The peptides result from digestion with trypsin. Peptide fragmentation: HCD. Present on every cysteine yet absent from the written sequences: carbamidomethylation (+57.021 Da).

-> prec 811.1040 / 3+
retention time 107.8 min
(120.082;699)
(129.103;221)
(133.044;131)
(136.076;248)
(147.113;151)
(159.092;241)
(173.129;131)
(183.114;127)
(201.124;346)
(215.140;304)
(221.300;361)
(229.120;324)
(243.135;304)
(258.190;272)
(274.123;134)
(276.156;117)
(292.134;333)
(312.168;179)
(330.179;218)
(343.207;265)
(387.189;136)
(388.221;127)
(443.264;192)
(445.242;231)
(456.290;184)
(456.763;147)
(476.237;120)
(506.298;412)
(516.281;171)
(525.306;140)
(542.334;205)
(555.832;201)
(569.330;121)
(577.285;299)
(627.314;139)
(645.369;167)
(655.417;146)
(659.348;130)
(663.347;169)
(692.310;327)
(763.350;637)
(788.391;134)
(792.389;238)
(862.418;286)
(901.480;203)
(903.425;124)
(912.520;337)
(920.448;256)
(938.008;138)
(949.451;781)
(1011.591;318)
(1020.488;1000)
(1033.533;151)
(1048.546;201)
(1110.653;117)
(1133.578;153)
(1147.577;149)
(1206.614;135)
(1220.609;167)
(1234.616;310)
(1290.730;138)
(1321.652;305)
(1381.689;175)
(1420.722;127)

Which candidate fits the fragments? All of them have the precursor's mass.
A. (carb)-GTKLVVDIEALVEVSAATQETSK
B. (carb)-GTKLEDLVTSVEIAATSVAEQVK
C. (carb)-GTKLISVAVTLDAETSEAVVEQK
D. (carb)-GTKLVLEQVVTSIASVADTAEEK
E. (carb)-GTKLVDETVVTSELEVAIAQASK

Select D ((carb)-GTKLVLEQVVTSIASVADTAEEK).

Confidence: 0.99
Annotated peaks: 129.103: y1-H2O+, 147.113: y1+, 173.129: internal-VT-CO, 183.114: internal-VT-H2O, 201.124: internal-VT, 215.140: internal-LE-CO, 243.135: internal-LE, 276.156: y2+, 312.168: b3-H2O+, 330.179: b3+, 387.189: y3-H2O+, 443.264: b4+, 456.763: b8++, 476.237: y4+, 506.298: b9++, 525.306: b5-NH3+, 542.334: b5+, 555.832: b10++, 577.285: y5+, 655.417: b6+, 692.310: y6+, 763.350: y7+, 862.418: y8+, 912.520: b8+, 949.451: y9+, 1011.591: b9+, 1020.488: y10+, 1110.653: b10+, 1133.578: y11+, 1220.609: y12+, 1321.652: y13+, 1420.722: y14+